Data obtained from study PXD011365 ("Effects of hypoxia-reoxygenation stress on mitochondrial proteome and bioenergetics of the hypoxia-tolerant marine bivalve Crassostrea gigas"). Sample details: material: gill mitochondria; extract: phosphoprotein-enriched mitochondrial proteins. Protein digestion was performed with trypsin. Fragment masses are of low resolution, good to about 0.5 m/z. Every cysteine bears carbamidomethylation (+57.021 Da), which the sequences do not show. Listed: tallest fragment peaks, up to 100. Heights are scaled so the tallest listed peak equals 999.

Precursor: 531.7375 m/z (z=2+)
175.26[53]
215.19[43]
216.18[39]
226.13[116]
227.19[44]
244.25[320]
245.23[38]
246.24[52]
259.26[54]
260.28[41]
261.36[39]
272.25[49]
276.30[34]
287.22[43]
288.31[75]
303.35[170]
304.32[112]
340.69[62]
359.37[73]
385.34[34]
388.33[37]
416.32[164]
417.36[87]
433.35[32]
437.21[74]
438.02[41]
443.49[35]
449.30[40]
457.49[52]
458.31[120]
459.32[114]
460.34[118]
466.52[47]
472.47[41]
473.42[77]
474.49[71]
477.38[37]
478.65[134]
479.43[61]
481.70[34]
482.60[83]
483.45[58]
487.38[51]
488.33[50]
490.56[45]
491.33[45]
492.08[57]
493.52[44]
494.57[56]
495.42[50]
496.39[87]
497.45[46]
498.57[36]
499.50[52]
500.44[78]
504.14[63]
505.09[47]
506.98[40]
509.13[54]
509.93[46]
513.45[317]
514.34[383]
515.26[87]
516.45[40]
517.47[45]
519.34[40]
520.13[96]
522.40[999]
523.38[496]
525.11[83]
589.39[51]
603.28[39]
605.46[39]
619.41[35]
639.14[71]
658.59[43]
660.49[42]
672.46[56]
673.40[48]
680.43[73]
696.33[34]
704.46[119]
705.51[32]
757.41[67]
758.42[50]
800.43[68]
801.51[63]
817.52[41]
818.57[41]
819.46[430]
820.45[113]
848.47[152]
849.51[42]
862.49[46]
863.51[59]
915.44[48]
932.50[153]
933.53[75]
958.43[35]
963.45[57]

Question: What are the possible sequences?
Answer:
* NEDDETIAR: 0.99

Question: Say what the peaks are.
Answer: [(522.40, "prec-H2O^2"), (819.46, "y7"), (244.25, "b2"), (704.46, "y6"), (460.34, "y4"), (226.13, "b2-H2O"), (820.45, "y7 iso1"), (359.37, "y3"), (800.43, "b7-NH3"), (175.26, "y1"), (246.24, "y2"), (589.39, "y5"), (603.28, "b5"), (705.51, "y6 iso1")]

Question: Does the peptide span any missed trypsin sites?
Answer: The peptide contains none.

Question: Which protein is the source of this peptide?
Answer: Vacuolar protein sorting-associated protein 16 homolog (A0A8W8NH71), residues 488 to 496; number of other genes with the same peptide: 2.

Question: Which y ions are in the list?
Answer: y1, y2, y3, y4, y5, y6 and y7.